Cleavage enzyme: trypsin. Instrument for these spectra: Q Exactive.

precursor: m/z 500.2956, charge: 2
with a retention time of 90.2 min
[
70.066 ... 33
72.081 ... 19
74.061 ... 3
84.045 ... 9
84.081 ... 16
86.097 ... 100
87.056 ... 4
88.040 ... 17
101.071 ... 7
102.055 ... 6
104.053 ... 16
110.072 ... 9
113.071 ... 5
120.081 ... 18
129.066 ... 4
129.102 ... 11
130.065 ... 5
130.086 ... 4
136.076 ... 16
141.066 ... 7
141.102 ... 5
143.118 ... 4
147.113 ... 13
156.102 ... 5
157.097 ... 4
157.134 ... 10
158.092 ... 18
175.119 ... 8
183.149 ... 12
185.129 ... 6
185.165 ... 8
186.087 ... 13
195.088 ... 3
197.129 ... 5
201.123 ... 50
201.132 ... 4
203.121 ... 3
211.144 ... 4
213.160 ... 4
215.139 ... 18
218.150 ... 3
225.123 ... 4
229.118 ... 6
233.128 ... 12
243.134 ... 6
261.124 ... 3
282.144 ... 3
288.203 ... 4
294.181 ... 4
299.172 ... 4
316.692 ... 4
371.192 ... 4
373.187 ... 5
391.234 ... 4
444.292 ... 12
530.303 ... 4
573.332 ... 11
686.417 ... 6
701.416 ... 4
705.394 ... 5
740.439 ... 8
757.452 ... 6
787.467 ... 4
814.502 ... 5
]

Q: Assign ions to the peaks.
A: [(72.081, "Imm-V"), (84.045, "Imm-E-H2O"), (86.097, "Imm-L/I"), (102.055, "a1"), (158.092, "y1-NH3"), (175.119, "y1"), (215.139, "a2"), (225.123, "b2-H2O"), (243.134, "b2"), (288.203, "y2"), (371.192, "ALEG internal"), (444.292, "y4"), (573.332, "y5"), (686.417, "y6"), (740.439, "y7-NH3"), (757.452, "y7")]

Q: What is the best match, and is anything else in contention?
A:
- ELALEGVLR, probability 0.99